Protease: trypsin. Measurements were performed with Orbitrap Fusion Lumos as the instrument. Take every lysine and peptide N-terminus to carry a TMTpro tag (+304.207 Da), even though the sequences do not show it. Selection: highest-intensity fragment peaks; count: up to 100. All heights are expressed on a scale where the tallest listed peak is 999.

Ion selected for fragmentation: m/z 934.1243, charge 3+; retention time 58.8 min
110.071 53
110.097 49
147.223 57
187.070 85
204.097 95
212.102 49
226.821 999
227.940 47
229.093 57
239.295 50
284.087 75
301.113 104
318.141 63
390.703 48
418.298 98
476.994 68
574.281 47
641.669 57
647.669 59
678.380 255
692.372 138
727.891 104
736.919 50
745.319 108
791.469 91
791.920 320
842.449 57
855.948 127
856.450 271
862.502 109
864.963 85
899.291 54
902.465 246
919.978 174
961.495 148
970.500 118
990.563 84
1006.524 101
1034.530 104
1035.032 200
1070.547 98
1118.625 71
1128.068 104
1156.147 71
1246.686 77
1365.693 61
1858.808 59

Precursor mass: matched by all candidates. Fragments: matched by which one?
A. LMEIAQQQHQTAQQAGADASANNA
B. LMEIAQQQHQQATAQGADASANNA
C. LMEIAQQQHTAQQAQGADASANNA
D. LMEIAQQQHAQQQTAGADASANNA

Candidate D.

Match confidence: 0.99
Peak assignments:
110.07: immonium H
187.07: y2-NH3
204.10: y2
229.09: int(NN)
301.11: y3-NH3
318.14: y3
418.30: b1
678.38: b3
692.37: b9²⁺
727.89: b10²⁺
791.47: b4
791.92: b11²⁺
855.95: b12²⁺
862.50: b5
919.98: b13²⁺
961.50: b14-H2O²⁺
970.50: b14²⁺
990.56: b6
1034.53: b16²⁺
1035.03: b16²⁺+i
1118.63: b7
1246.69: b8